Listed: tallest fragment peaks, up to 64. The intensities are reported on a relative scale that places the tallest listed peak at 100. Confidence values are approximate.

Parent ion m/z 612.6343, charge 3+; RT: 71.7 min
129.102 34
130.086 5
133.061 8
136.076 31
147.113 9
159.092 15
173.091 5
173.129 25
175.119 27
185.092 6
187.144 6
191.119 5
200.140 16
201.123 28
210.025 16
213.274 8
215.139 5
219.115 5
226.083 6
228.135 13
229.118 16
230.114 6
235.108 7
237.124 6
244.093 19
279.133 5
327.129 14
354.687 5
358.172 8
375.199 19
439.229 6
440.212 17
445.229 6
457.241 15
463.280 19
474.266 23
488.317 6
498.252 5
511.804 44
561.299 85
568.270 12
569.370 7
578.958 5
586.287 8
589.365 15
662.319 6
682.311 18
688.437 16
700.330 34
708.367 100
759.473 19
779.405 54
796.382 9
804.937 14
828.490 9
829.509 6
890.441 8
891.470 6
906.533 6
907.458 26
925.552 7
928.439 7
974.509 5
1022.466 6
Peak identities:
| m/z | ion |
|---|---|
| 175.119 | y1 +R |
| 375.199 | y3 +AE |
| 474.266 | y4 +V |
| 561.299 | y5 +S |
| 708.367 | y6 +F |
| 354.687 | y6^2+ |
| 779.405 | y7 +A |
| 907.458 | y8 +Q |
| 230.114 | b2 +QT |
| 457.241 | b4 +NL |
| 586.287 | b5 +E |
| 700.330 | b6 +N |
| 928.439 | b8 +LD |
| 358.172 | y3-NH3 |
| 890.441 | y8-NH3 |
| 445.229 | y8-H2O^2+ |
| 327.129 | b3-NH3 |
| 439.229 | b4-H2O |
| 440.212 | b4-NH3 |
| 568.270 | b5-H2O |
| 682.311 | b6-H2O |
| 796.382 | b7-NH3 |
| 191.119 | int. AF-CO |
| 200.140 | int. NL-CO |
| 201.123 | int. LD-CO |
| 219.115 | int. AF |
| 226.083 | int. EN-H2O |
| 228.135 | int. NL |
| 229.118 | int. LD |
| 235.108 | int. FS |
| 244.093 | int. EN |
Sequences that fit:
1) QTNLENLDQAFSVAER at M+1 - 90%
PTMs: none
Chemical formula: C77H123N23O29
Monoisotopic mass: 1833.8857 Da
Matched intensity: 62%
Bonds covered: 11 of 15
Organism: Homo sapiens
Observed mass: 1834.881 Da (M+1 peak)

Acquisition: Sample from Homo sapiens. The sample: material: lung tissue; clinical group: lung adenocarcinoma tumor; method: nanoLC-MS/MS, Q Exactive Plus, data-dependent, label-free. Protein cleavage by trypsin. Which fragmentation method? HCD.